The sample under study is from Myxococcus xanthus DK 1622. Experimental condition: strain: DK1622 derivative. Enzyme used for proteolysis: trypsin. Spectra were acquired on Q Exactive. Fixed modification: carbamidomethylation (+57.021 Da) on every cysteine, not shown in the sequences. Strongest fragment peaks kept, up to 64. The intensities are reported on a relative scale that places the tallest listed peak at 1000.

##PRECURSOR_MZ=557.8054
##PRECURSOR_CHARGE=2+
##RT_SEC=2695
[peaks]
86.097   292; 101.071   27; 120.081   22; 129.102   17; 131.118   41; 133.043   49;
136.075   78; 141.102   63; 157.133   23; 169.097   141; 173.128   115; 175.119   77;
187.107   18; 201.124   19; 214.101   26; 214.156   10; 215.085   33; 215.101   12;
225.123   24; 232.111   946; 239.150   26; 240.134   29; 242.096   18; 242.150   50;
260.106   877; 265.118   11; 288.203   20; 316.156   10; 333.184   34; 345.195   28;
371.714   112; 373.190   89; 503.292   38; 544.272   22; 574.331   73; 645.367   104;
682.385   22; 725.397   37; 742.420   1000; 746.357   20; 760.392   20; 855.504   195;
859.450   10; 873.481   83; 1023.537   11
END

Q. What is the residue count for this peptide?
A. Number of residues: 11.

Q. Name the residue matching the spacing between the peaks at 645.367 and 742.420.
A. The gap amounts to 97.053; the matching residue is proline (P) at residue mass 97.053.

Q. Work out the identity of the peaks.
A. 175.119 [y_1]; 333.184 [y_3]; 503.292 [y_5]; 574.331 [y_6]; 645.367 [y_7]; 742.420 [y_8]; 371.714 [y_8²⁺]; 855.504 [y_9]; 260.106 [b_2]; 373.190 [b_3]; 725.397 [y_8-NH3]; 242.096 [b_2-H2O]; 133.043 [a_1]; 232.111 [a_2]; 345.195 [a_3]; 141.102 [internal PA-CO]; 169.097 [internal PA]; 240.134 [internal PAA]; 242.150 [internal AGL]; 86.097 [imm. L/I]

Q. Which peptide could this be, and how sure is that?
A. CVIPAAGLGTR, probability 0.99